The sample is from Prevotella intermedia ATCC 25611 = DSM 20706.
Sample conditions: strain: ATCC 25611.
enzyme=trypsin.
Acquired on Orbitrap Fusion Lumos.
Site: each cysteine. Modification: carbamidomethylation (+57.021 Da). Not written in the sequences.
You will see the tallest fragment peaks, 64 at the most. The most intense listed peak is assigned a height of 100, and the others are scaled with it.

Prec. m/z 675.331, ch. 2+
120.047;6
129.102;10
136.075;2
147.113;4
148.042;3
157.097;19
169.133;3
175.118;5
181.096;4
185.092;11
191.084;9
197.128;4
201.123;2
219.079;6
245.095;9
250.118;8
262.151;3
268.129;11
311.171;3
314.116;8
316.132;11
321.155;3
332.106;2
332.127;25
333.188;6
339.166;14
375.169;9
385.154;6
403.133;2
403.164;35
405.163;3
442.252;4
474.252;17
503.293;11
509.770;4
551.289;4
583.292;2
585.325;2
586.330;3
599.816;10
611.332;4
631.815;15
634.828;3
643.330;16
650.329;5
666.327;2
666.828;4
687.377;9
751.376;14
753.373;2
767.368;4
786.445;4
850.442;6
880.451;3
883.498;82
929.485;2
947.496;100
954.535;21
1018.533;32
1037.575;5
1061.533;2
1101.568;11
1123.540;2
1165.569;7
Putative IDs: {"SPM(ox)APVTM(ox)GLASR": "confident"}
Formula: C55H96N16O19S2 | Theoretical neutral mass: 1348.6479 Da | Intensity explained: 88% | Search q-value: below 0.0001 | Neutral mass: 1348.647 Da
Fragment annotation:
120.047;6 ?
129.102;10 ?
136.075;2 ?
147.113;4 ?
148.042;3 ?
157.097;19 a2
169.133;3 PV-CO internal
175.118;5 y1
181.096;4 ?
185.092;11 b2
191.084;9 M(ox)A-CO internal
197.128;4 PV internal
201.123;2 VT internal
219.079;6 M(ox)A internal
245.095;9 PM(ox) internal
250.118;8 ?
262.151;3 y2
268.129;11 b3-CH4SO
311.171;3 ?
314.116;8 b3-H2O
316.132;11 PM(ox)A internal
321.155;3 ?
332.106;2 ?
332.127;25 b3
333.188;6 y3
339.166;14 b4-CH4SO
375.169;9 a4
385.154;6 b4-H2O
403.133;2 ?
403.164;35 b4
405.163;3 ?
442.252;4 y9-CH4SO++
474.252;17 y9++
503.293;11 y5
509.770;4 y10++
551.289;4 y11-CH4SO++
583.292;2 y11++
585.325;2 ?
586.330;3 y6-CH4SO
599.816;10 y12-CH4SO++
611.332;4 ?
631.815;15 y12++
634.828;3 ?
643.330;16 precursor-CH4SO++
650.329;5 y6
666.327;2 precursor-H2O++
666.828;4 ?
687.377;9 y7-CH4SO
751.376;14 y7
753.373;2 ?
767.368;4 ?
786.445;4 y8-CH4SO
850.442;6 y8
880.451;3 ?
883.498;82 y9-CH4SO
929.485;2 y9-H2O
947.496;100 y9
954.535;21 y10-CH4SO
1018.533;32 y10
1037.575;5 ?
1061.533;2 ?
1101.568;11 y11-CH4SO
1123.540;2 ?
1165.569;7 y11